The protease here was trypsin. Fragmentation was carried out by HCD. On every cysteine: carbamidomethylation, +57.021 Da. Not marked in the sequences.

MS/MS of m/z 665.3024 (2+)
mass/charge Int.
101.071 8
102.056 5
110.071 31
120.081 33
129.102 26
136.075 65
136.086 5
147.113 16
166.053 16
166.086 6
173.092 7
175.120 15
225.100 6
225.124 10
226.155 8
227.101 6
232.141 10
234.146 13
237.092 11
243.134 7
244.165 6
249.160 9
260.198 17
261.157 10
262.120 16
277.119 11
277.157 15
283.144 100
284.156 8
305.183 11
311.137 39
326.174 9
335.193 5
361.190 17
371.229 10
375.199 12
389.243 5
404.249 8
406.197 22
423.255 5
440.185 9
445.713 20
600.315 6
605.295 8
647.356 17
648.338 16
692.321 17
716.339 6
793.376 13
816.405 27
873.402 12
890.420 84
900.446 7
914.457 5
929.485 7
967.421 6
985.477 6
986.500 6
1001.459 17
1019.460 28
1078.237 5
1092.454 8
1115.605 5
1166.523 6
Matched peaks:
147.113 y1
261.157 y2
375.199 y3
605.295 y5
692.321 y6
793.376 y7
890.420 y8
445.713 y8^2
1019.460 y9
1166.523 y10
311.137 b2
440.185 b3
129.102 y1-18
873.402 y8-17
1001.459 y9-18
283.144 a2
227.101 internal-EP
277.119 internal-FE
102.056 imm. E
120.081 imm. F
136.075 imm. Y
Proposed sequence: YFEPTSTENNK [near certain, 99%]
Molecular formula: C58H84N14O22
Calculated monoisotopic mass: 1328.5885 Da
Mass error: +1.3 ppm
Intensity explained: 55%
Cleavages seen: 9 of 10
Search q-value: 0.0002
Residues the ladder does not order: T7-E8